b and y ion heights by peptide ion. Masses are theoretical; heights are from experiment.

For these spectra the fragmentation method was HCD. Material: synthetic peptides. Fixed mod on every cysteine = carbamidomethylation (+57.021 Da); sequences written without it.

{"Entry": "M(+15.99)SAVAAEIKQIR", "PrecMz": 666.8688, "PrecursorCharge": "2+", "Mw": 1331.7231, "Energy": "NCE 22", "peak_list": [[175.119,170,"y1"],[235.075,609,"b2"],[288.203,90,"y2"],[306.112,579,"b3"],[405.180,529,"b4"],[416.262,280,"y3"],[429.264,20,"y7++"],[464.782,60,"y8++"],[476.217,210,"b5"],[514.317,140,"y9++"],[544.357,240,"y4"],[547.254,100,"b6"],[549.835,250,"y10++"],[593.351,50,"y11++"],[657.441,340,"y5"],[676.297,170,"b7"],[786.483,320,"y6"],[789.381,90,"b8"],[857.520,569,"y7"],[917.476,40,"b9"],[928.557,999,"y8"],[1027.626,450,"y9"],[1045.535,30,"b10"],[1098.663,110,"y10"],[1158.619,70,"b11"],[1185.695,60,"y11"]]}

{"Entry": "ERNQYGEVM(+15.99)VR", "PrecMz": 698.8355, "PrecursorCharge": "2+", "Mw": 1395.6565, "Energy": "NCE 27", "peak_list": [[175.119,260,"y1"],[274.187,40,"y2"],[286.151,120,"b2"],[400.194,90,"b3"],[421.223,40,"y3"],[439.194,40,"b7++"],[488.728,40,"b8++"],[520.291,240,"y4"],[528.253,70,"b4"],[562.245,50,"b9++"],[634.314,999,"y10++"],[649.334,60,"y5"],[691.316,350,"b5"],[706.355,190,"y6"],[748.337,40,"b6"],[869.419,110,"y7"],[877.380,270,"b7"],[976.448,90,"b8"],[997.477,40,"y8"],[1111.520,110,"y9"],[1123.484,70,"b9"],[1222.552,90,"b10"]]}

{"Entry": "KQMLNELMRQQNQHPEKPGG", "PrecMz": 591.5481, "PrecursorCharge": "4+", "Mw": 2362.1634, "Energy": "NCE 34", "peak_list": [[230.114,999,"y3"],[244.129,42,"y5++"],[257.161,104,"b2"],[292.656,395,"y6++"],[358.208,354,"y4"],[361.185,167,"y7++"],[372.689,21,"b6++"],[388.201,62,"b3"],[487.251,83,"y5"],[501.285,42,"b4"],[540.607,62,"y14+++"],[572.802,42,"b9++"],[584.304,895,"y6"],[610.294,21,"y11++"],[615.328,42,"b5"],[621.636,104,"y16+++"],[659.330,146,"y17+++"],[688.345,42,"y12++"],[700.860,62,"b11++"],[703.011,229,"y18+++"],[721.363,83,"y7"],[744.371,83,"b6"],[753.865,62,"y13++"],[757.882,104,"b12++"],[810.407,62,"y14++"],[821.911,104,"b13++"],[857.455,21,"b7"],[874.928,83,"y15++"],[931.950,146,"y16++"],[988.495,104,"b8"]]}

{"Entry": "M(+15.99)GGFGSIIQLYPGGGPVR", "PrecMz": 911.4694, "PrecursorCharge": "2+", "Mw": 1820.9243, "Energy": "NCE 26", "peak_list": [[175.119,40,"y1"],[205.064,70,"b2"],[262.086,70,"b3"],[371.240,20,"y3"],[409.154,40,"b4"],[428.262,20,"y4"],[466.175,50,"b5"],[485.283,10,"y5"],[542.305,40,"y6"],[553.208,50,"b6"],[639.357,999,"y7"],[666.292,90,"b7"],[779.376,90,"b8"],[802.421,500,"y8"],[907.434,70,"b9"],[915.505,250,"y9"],[1020.518,140,"b10"],[1043.563,430,"y10"],[1156.647,460,"y11"],[1183.582,130,"b11"],[1269.731,130,"y12"],[1356.763,70,"y13"],[1413.785,140,"y14"],[1560.853,30,"y15"]]}

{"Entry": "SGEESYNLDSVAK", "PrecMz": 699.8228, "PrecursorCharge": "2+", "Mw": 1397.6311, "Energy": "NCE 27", "peak_list": [[145.061,340,"b2"],[147.113,539,"y1"],[218.150,569,"y2"],[274.103,609,"b3"],[317.218,140,"y3"],[403.146,340,"b4"],[404.250,300,"y4"],[490.178,150,"b5"],[519.277,430,"y5"],[627.796,50,"y11++"],[632.361,360,"y6"],[653.241,40,"b6"],[746.404,739,"y7"],[880.368,90,"b8"],[909.468,719,"y8"],[996.500,999,"y9"],[1125.542,509,"y10"],[1254.585,50,"y11"]]}

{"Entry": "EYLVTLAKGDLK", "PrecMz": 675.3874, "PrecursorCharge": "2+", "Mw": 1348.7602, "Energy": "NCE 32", "peak_list": [[147.113,160,"y1"],[260.197,440,"y2"],[293.113,899,"b2"],[375.224,30,"y3"],[406.197,350,"b3"],[423.258,90,"y8++"],[432.245,220,"y4"],[472.792,60,"y9++"],[505.266,40,"b4"],[529.334,90,"y10++"],[560.340,230,"y5"],[606.313,30,"b5"],[610.866,30,"y11++"],[631.377,370,"y6"],[744.461,310,"y7"],[845.509,999,"y8"],[944.578,559,"y9"],[1057.662,240,"y10"],[1090.578,90,"b10"]]}

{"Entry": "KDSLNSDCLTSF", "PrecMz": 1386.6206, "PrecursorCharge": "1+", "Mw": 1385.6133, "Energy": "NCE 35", "peak_list": [[244.129,270,"b2"],[253.118,40,"y2"],[331.161,130,"b3"],[354.166,30,"y3"],[444.245,170,"b4"],[467.250,20,"y4"],[558.288,280,"b5"],[645.320,280,"b6"],[760.347,999,"b7"],[920.378,360,"b8"],[943.383,30,"y8"],[1033.462,410,"b9"],[1134.510,230,"b10"],[1221.542,110,"b11"]]}